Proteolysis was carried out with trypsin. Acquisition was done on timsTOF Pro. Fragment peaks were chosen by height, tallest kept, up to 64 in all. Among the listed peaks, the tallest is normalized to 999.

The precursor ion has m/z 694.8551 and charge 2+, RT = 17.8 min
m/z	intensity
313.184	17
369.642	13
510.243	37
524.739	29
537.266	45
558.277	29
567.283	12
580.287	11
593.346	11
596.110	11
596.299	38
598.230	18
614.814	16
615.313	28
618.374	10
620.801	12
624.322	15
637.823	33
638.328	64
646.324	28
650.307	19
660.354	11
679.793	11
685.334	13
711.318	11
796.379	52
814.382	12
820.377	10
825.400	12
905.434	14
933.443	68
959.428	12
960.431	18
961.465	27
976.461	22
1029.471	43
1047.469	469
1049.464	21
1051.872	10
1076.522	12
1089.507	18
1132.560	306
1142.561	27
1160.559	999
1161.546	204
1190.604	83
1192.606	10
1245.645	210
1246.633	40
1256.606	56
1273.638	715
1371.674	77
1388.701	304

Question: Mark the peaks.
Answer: 313.184 [b3]; 537.266 [b5]; 593.346 [y5]; 650.307 [b6-H2O]; 796.379 [b7]; 905.434 [a8]; 933.443 [b8]; 1029.471 [b9-H2O]; 1047.469 [b9]; 1076.522 [y9]; 1132.560 [a10]; 1142.561 [b10-H2O]; 1160.559 [b10]; 1245.645 [a11]; 1256.606 [b11-NH3]; 1273.638 [b11]; 1388.701 [parent]

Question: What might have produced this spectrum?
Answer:
#1 ALQHSMQHNLLP (99%)

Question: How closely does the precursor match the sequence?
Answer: The error is -5.3 ppm, given a calculated m/z of 694.8588.